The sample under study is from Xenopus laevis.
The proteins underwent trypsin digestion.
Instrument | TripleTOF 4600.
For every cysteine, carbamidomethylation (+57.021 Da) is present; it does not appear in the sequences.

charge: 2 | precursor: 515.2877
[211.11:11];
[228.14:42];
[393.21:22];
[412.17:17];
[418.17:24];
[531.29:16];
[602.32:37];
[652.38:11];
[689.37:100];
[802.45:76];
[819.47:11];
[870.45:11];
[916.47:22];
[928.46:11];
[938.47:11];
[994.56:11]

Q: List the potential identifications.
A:
* LNLSAIQDR, confident

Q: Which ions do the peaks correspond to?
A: 689.37 (y6); 802.45 (y7); 228.14 (b2); 602.32 (y5); 393.21 (y7-NH3++); 916.47 (y8); 531.29 (y4); 211.11 (b2-NH3)

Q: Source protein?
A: MGC114718 protein (arl10b.L, Q52KX1), residues 147 to 155 (not unique: other genes encoding it, 1).

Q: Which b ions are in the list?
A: b2.